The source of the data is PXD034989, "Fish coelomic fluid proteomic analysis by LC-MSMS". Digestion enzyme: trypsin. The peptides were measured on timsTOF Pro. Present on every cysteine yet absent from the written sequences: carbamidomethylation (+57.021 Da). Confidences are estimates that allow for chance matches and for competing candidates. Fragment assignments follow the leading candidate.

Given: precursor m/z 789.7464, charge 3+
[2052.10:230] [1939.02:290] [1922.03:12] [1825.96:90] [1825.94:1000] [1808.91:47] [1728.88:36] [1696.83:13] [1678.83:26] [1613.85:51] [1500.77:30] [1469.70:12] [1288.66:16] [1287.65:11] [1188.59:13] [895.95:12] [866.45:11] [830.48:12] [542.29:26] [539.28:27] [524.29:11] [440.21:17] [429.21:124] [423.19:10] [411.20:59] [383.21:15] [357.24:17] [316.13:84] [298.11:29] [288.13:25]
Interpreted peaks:
mz,ion
288.13,a(2)
298.11,b(2)-H2O
316.13,b(2)
357.24,y(3)
411.20,b(3)-H2O
429.21,b(3)
440.21,internal-PDLN
524.29,b(4)-H2O
539.28,internal-PDLNV
542.29,b(4)
830.48,y(7)
1188.59,y(10)
1287.65,y(11)
1288.66,y(11) isotope
1500.77,y(13)
1613.85,y(14)
1728.88,y(15)
1808.91,y(16)-NH3
1825.94,y(16)
1939.02,y(17)
2052.10,y(18)
Sequences that fit:
* EWIIPDLNVVENDRGPYPLK (confidence 0.99)
Calculated monoisotopic mass: 2366.2270 Da | Error: -4.1 ppm | Backbone bonds with an ion: 10 of 19 | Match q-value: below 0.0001 | From protein: Cadherin domain-containing protein (A0A8C9Z9I4) | Precursor neutral mass: 2366.217 Da